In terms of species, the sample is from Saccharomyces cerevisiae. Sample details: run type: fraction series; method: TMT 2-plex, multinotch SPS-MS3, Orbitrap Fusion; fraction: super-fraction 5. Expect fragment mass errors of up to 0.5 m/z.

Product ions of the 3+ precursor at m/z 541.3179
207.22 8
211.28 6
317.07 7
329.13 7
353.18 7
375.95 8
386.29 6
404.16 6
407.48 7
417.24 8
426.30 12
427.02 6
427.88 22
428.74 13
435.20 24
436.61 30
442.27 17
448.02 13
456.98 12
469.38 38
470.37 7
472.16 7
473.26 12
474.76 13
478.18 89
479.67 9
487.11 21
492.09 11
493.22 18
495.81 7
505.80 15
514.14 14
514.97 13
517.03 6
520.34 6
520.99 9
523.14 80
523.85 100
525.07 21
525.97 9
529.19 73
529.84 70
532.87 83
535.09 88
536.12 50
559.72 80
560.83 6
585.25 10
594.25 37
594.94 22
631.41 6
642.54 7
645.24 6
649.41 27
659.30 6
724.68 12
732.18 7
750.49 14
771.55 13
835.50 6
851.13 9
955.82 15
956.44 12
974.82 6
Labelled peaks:
| m/z | ion |
|---|---|
| 435.20 | y3 +IM(ox)R |
| 649.41 | y5 +LT |
| 750.49 | y6 +T |
| 375.95 | y6^2+ |
| 426.30 | y7^2+ +T |
| 329.13 | b1 +(tmt)-V |
| 771.55 | b5 |
| 436.61 | b6^2+ +T |
| 594.25 | b9^2+ +TLT |
| 724.68 | b11^2+ +IM(ox) |
| 631.41 | y5-H2O |
| 427.88 | b6-H2O^2+ |
| 417.24 | y3-H2O or y7-H2O^2+ |
Top candidate: (tmt)-VTLDITTLTIM(ox)R (near certain)
Molecular formula: C68[13C]4H129N16[15N]O22S
Precursor mass error: -0.3 ppm
Bond coverage: 6 of 11
Species: Saccharomyces cerevisiae
Precursor neutral mass: 1620.932 Da
Residues the ladder does not order: T2-I5, L8-T9, I10-M11